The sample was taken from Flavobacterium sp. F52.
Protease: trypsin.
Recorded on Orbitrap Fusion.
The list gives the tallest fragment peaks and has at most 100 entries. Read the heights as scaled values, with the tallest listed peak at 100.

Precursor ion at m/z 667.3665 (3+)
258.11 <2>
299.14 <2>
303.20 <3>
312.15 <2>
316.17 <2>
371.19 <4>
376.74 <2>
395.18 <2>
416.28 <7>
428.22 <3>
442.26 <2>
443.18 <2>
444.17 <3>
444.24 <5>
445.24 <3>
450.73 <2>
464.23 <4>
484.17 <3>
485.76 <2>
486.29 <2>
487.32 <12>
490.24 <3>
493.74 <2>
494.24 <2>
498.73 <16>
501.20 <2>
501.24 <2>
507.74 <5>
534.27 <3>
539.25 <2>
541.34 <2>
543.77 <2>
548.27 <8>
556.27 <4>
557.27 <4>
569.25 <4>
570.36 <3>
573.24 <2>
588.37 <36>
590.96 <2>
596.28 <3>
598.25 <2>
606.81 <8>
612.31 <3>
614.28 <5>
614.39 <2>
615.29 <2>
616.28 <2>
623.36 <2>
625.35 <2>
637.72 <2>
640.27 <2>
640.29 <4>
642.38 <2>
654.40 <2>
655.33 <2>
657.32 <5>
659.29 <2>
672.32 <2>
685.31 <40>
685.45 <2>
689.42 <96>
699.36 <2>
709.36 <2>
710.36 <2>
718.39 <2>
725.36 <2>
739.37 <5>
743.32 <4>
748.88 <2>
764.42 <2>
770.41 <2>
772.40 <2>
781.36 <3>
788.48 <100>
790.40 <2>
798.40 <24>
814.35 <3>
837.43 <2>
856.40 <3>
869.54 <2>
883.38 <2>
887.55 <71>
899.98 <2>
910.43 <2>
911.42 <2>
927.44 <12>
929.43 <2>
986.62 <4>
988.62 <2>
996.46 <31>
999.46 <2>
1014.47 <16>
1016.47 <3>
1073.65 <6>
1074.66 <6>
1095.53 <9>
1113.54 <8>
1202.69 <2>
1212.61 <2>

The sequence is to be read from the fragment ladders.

Converting the precursor at m/z 667.3665 (3+) to neutral mass gives 1999.078 Da.

Starting from water plus a proton (19.018), the y series reads from the C-terminus:
y(n) 303.20: +284.18 = perhaps K + R (order unknown)
y(n) 416.28: +113.08 = L/I
y(n) 487.32: +71.04 = A
y(n) 588.37: +101.05 = T
y(n) 689.42: +101.05 = T
y(n) 788.48: +99.06 = V
y(n) 887.55: +99.07 = V
y(n) 986.62: +99.07 = V
y(n) 1073.65: +87.03 = S
y(n) 1202.69: +129.04 = E
From the final y ion to the whole peptide (MH+): 797.39 = an unassigned stretch

b-ion series, N-terminus onward, starting at 1.007 (a proton):
b(n) 428.22: +427.21 = an unassigned stretch
b(n) 556.27: +128.05 = Q
b(n) 685.31: +129.04 = E
b(n) 798.40: +113.09 = L/I
b(n) 927.44: +129.04 = E
b(n) 1014.47: +87.03 = S
b(n) 1113.54: +99.07 = V
b(n) 1212.61: +99.07 = V

These singly charged ions give only part of the sequence: [gap 427.21]QELESVVVTTAL[gap 284.18]. Leu and Ile weigh the same, so both are written L.

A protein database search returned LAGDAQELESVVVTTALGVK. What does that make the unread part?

- LAGDA: calculated 427.207, observed 427.21
- GVK: calculated 284.185, observed 284.18
Calculated mass 1999.084 Da; observed 1999.078 Da.

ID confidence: 99%
Matched peaks: 258.11 -> int. QE, 303.20 -> y3, 371.19 -> int. QEL, 416.28 -> y4, 428.22 -> b5, 444.17 -> int. DAQE, 487.32 -> y5, 539.25 -> b6-NH3, 556.27 -> b6, 570.36 -> y6-H2O, 588.37 -> y6, 657.32 -> a7, 685.31 -> b7, 689.42 -> y7, 770.41 -> a8, 781.36 -> b8-NH3, 788.48 -> y8, 798.40 -> b8, 869.54 -> y9-H2O, 887.55 -> y9, 899.98 -> y18-NH3^2, 927.44 -> b9, 986.62 -> y10, 996.46 -> b10-H2O, 1014.47 -> b10, 1073.65 -> y11, 1074.66 -> y11 13C, 1095.53 -> b11-H2O, 1113.54 -> b11, 1202.69 -> y12, 1212.61 -> b12